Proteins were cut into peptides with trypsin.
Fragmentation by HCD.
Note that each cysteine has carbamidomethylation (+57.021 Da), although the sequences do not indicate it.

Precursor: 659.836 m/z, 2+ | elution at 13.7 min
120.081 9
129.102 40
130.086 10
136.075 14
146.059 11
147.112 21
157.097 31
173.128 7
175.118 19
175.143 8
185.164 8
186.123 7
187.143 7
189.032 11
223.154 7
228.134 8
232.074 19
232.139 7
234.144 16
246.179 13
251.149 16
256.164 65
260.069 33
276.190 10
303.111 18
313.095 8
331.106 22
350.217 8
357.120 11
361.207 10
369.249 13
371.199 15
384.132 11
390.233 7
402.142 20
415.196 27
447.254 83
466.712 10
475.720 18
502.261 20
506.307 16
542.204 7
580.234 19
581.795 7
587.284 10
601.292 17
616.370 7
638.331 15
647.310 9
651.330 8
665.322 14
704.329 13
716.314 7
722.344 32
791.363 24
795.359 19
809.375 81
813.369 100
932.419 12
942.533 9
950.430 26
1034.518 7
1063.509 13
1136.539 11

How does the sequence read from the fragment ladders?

The neutral mass calculated from the precursor m/z 659.836 and charge 2+ is 1317.657 Da.

y ions, from the C-terminus, starting at water plus a proton (19.018):
y1 147.112: +128.094 = K
y2 234.144: +87.032 = S
y3 371.199: +137.055 = H
y5 601.292: +230.093 = a gap that could be E + T, or M + V
y6 716.314: +115.022 = D
y7 813.369: +97.055 = P
y8 950.430: +137.061 = H
y9 1063.509: +113.079 = L/I
End of the y ladder to MH+: 255.16 = a gap that could be R + V

b-ion series, N-terminus onward, starting at 1.007 (a proton):
b? 157.097: +156.090 = a gap that could be R, or G + V
b? 256.164: +99.067 = V
b? 369.249: +113.085 = L/I
b? 506.307: +137.058 = H

Result: {156.090}VLHPD{230.093}HSK, incomplete where a mass is shown. Read L as L or I.

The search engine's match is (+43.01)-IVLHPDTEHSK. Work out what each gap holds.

156.090 Da is (+43.01)-I, whose residues add up to 156.090.
230.093 Da is TE, whose residues add up to 230.090.
Total: 1317.668 Da calculated, 1317.657 Da from the precursor.

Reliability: 99%
Assignments:
- 129.102: a1
- 130.086: y1-17
- 147.112: y1
- 157.097: b1
- 234.144: y2
- 256.164: b2
- 350.217: VLH internal
- 369.249: b3
- 371.199: y3
- 466.712: y8-18^2
- 475.720: y8^2
- 506.307: b4
- 580.234: PDTEH internal
- 581.795: y10^2
- 601.292: y5
- 651.330: precursor-17^2
- 716.314: y6
- 795.359: y7-18
- 813.369: y7
- 932.419: y8-18
- 950.430: y8
- 1063.509: y9